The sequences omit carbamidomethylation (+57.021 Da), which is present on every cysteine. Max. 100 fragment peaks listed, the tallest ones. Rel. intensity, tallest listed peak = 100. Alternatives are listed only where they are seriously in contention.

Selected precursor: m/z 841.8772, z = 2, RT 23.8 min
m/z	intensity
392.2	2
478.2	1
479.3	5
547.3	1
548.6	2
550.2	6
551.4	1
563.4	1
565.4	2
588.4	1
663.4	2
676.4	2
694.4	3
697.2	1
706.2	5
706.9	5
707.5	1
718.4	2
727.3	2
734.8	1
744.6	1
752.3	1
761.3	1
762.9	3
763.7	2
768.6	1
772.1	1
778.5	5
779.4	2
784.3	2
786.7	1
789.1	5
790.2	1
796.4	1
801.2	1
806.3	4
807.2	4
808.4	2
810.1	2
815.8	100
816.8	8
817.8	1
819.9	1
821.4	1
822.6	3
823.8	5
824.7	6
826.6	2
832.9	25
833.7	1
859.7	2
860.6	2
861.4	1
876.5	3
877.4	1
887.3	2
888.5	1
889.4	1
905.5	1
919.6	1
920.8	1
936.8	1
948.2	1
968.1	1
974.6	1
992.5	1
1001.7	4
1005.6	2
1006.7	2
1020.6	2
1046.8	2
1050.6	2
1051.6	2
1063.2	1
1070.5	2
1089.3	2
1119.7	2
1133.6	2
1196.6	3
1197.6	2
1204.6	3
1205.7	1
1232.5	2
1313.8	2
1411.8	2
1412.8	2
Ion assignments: 392.2 = y3 | 479.3 = y4 | 550.2 = y5 | 1196.6 = y11 | 762.9 = y14++ | 806.3 = b8 | 1204.6 = b12 | 832.9 = precursor-H2O++ | 551.4 = y5 isotope | 1197.6 = y11 isotope | 1205.7 = b12 isotope
Best candidate: SAINTGM[+15.9949]DVDLASGCR
Confidence: 99%
Chemical formula: C65H111N21O27S2
Explained intensity: 18%
Bonds covered: 6 of 15
Measured neutral mass: 1681.740 Da
Residues whose order the peaks leave open: S1-A2, I3-T5, G6-D8, V9-L11, G14-R16

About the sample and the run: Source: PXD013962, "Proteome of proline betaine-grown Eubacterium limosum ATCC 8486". Sample source (organism): Eubacterium limosum. Recorded for this sample: strain: ATCC 8486; material: cells; medium: defined medium with 50 mM proline betaine; treatment: growth substrate proline betaine. The protease used was trypsin. The instrument in this experiment was Orbitrap Fusion. Fragments were measured at unit resolution, so match them within 0.5 m/z.